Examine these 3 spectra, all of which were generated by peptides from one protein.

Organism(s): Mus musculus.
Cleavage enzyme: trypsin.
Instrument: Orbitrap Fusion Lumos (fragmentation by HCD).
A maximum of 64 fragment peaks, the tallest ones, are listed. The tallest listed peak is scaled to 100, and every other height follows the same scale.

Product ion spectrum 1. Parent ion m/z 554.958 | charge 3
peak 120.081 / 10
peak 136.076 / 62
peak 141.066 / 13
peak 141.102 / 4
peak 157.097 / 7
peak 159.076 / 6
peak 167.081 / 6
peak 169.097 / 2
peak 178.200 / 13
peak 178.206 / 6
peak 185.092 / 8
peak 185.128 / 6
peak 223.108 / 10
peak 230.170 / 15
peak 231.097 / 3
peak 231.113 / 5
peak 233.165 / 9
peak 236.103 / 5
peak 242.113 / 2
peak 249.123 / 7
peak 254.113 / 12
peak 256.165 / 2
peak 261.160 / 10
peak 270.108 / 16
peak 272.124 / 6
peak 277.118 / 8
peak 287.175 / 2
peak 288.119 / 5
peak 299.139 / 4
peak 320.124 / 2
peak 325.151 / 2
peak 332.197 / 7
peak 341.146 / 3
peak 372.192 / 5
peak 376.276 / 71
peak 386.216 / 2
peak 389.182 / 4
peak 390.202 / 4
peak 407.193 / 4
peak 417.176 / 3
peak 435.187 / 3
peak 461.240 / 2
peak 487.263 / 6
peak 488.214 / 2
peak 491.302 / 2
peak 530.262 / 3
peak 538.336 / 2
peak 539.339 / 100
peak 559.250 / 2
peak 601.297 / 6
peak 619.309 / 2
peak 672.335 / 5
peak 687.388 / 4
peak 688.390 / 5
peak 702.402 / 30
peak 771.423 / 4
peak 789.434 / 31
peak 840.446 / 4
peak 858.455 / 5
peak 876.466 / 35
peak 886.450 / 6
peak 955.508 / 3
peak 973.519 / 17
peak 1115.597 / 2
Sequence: GTEFLAAPSSYYK(+229.16)
Match confidence: firm
Ions assigned: 120.081: imm(F), 136.076: imm(Y), 141.066: b2-H2O, 141.102: internal-AP-CO, 157.097: internal-PS-CO, 159.076: b2, 167.081: internal-PS-H2O, 169.097: internal-AP, 185.092: internal-PS, 185.128: internal-LA, 230.170: intact tag, 231.097: internal-TE, 233.165: internal-FL-CO, 249.123: internal-EF-CO, 254.113: internal-PSS-H2O, 256.165: internal-LAA, 261.160: internal-FL, 270.108: b3-H2O, 272.124: internal-PSS, 277.118: internal-EF, 288.119: b3, 332.197: internal-FLA, 372.192: internal-EFL-H2O, 376.276: y1, 386.216: y4-H2O^2, 390.202: internal-EFL, 407.193: a4, 417.176: b4-H2O, 435.187: b4, 461.240: internal-EFLA, 487.263: y6^2, 530.262: b5-H2O, 539.339: y2, 601.297: b6-H2O, 619.309: b6, 672.335: b7-H2O, 702.402: y3, 771.423: y4-H2O, 789.434: y4, 858.455: y5-H2O, 876.466: y5, 955.508: y6-H2O, 973.519: y6, 1115.597: y8

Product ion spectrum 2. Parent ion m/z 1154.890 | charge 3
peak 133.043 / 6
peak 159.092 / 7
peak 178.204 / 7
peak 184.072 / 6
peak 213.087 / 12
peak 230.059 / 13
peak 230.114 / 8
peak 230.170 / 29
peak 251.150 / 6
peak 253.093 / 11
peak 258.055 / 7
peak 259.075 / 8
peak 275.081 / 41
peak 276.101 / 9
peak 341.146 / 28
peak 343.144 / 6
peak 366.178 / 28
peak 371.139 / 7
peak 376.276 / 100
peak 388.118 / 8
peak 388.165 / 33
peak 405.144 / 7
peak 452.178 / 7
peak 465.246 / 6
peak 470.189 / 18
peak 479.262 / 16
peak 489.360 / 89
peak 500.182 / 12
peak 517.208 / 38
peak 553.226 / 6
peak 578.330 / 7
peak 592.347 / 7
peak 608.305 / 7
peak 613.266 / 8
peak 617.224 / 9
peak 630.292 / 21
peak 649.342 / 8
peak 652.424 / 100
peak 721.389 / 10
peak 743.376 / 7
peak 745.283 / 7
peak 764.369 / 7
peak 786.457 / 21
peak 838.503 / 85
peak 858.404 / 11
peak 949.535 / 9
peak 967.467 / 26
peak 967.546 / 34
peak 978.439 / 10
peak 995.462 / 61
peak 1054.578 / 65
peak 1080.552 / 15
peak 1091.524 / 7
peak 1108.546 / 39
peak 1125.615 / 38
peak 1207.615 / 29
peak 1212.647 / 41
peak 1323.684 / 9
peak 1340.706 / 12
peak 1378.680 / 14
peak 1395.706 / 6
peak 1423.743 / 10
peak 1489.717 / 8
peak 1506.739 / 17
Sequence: C(+57.02)NLEIIDHIVGNQPDQEM(+15.99)QSASEWYLK(+229.16)
Match confidence: good
Ions assigned: 133.043: a1, 159.092: imm(W), 213.087: internal-PD, 230.170: intact tag, 251.150: internal-HI, 253.093: internal-DH, 258.055: b2-NH3, 275.081: b2, 276.101: internal-M(+15.99)Q, 341.146: internal-QPD, 366.178: internal-IDH, 371.139: b3-NH3, 376.276: y1, 388.165: b3, 405.144: internal-QEM(+15.99), 465.246: internal-DHIV, 470.189: internal-PDQE, 479.262: internal-IIDH, 489.360: y2, 500.182: b4-NH3, 517.208: b4, 613.266: b5-NH3, 617.224: internal-PDQEM(+15.99), 630.292: b5, 652.424: y3, 743.376: b6, 745.283: internal-PDQEM(+15.99)Q, 838.503: y4, 858.404: b7, 949.535: y5-H2O, 967.467: a8, 967.546: y5, 978.439: b8-NH3, 995.462: b8, 1054.578: y6, 1080.552: a9, 1091.524: b9-NH3, 1108.546: b9, 1125.615: y7, 1207.615: b10, 1212.647: y8, 1323.684: y9-NH3, 1340.706: y9, 1378.680: b12, 1423.743: y10-CH4SO, 1489.717: b13-NH3, 1506.739: b13

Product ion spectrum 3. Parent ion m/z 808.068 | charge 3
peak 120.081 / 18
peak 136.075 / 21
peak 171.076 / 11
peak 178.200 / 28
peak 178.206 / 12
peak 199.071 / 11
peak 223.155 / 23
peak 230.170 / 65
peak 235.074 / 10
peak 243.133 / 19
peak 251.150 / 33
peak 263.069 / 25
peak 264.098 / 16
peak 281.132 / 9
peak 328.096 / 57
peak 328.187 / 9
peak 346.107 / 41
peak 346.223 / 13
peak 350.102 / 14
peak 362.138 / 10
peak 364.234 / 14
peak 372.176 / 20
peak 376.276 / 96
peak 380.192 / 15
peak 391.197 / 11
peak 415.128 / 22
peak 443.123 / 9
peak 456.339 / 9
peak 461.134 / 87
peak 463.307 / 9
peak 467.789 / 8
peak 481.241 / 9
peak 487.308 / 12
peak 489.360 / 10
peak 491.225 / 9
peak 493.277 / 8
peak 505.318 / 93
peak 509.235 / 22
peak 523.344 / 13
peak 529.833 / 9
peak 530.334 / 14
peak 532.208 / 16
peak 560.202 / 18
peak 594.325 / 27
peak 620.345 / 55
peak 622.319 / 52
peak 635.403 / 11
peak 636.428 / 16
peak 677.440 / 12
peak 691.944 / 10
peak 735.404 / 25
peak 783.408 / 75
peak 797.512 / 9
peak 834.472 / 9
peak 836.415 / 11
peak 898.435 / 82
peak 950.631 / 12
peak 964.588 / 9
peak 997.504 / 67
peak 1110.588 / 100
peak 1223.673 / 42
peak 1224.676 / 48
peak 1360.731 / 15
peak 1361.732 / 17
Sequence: ESM(+15.99)DVLEELHILVDYDEK(+229.16)
Match confidence: firm
Ions assigned: 136.075: imm(Y), 199.071: b2-H2O, 223.155: internal-LH-CO, 230.170: intact tag, 235.074: internal-SM(+15.99), 243.133: internal-LE, 251.150: internal-LH, 263.069: internal-M(+15.99)D, 328.187: internal-DVL, 346.107: b3-H2O, 350.102: internal-SM(+15.99)D, 362.138: internal-M(+15.99)DV, 364.234: internal-LHI, 372.176: internal-LEE, 376.276: y1, 380.192: internal-ELH, 461.134: b4-H2O, 487.308: y2-H2O, 493.277: internal-ELHI, 505.318: y2, 509.235: internal-EELH, 560.202: b5-H2O, 620.345: y3, 783.408: y4, 898.435: y5, 997.504: y6, 1110.588: y7, 1223.673: y8, 1224.676: y8 13C, 1360.731: y9, 1361.732: y9 13C

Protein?
4-hydroxyphenylpyruvate dioxygenase (Hpd, P49429).

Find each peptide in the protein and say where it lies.
CNLEIIDHIVGNQPDQEMQSASEWYLK (176-202), GTEFLAAPSSYYK (285-297), ESMDVLEELHILVDYDEK (312-329).

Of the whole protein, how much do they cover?
Sequence coverage: 58/393 residues, 15%.